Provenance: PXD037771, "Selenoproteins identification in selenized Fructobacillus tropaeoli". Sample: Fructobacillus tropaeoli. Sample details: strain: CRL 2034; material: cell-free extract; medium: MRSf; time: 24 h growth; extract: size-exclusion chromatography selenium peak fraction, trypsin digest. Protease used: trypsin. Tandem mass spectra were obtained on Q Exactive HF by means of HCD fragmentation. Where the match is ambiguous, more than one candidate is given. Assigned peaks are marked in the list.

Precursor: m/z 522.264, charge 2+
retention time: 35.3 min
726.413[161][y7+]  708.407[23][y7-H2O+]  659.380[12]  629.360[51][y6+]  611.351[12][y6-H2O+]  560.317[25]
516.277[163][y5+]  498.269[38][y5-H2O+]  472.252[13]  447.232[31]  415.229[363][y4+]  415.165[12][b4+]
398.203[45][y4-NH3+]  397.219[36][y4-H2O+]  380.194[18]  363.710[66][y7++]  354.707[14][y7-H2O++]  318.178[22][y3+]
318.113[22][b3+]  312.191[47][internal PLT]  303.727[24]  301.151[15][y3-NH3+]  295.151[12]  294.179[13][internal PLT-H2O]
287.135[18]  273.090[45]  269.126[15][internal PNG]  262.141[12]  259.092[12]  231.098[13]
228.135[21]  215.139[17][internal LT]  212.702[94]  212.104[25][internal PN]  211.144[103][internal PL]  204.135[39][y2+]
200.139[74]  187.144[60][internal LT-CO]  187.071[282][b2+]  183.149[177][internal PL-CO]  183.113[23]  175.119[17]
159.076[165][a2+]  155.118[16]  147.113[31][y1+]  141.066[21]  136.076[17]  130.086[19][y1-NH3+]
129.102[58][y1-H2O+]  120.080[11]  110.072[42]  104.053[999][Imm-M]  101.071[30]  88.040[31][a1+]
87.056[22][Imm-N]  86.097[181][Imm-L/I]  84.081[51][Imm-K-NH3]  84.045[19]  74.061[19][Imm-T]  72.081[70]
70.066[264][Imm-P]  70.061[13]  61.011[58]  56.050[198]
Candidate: DAMPLTPNGK (confident, 99%)
Formula: C44H74N12O15S
Calculated mass: 1042.5117 Da
Share of listed intensity explained: 79%
Backbone bonds with an ion: 8 of 9
Taxon: Fructobacillus tropaeoli